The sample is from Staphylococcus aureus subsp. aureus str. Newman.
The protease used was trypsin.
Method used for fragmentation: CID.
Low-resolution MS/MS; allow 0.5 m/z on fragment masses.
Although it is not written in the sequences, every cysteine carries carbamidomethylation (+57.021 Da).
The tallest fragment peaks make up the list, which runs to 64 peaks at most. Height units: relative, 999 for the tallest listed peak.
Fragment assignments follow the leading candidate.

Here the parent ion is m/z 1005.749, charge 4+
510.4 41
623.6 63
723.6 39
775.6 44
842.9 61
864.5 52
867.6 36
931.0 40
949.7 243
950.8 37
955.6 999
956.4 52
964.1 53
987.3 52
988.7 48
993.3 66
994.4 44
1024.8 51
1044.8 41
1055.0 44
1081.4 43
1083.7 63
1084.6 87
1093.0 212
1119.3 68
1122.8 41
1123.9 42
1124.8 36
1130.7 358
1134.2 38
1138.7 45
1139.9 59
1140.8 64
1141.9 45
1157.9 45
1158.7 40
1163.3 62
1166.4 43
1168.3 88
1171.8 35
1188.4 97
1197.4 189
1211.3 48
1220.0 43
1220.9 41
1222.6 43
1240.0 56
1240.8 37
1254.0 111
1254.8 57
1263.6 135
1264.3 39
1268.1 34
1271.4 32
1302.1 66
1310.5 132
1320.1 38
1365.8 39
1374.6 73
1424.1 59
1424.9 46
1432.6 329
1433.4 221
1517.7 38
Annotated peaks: 1083.7: y18^2+, 1263.6: y22^2+, 1432.6: y26^2+, 1093.0: y30^3+, 1168.3: y32^3+, 1197.4: y33^3+, 1310.5: y23-18^2+, 955.6: y26^3+ or y8-18, 1254.0: b35^3+ or y22-18^2+
Interpretation: AMTQSIINQGLPGALSNSAGTFVCNHTLYHLGYLQDK (confidence 0.98)
Formula: C176H275N49O55S2; Calculated mass: 4018.9670 Da; Intensity explained: 40%; Cleavages seen: 6 of 36; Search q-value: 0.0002; Stretches of unproven order: A1-Q4, N8-L11, P12-L15, S16-A19, G20-K37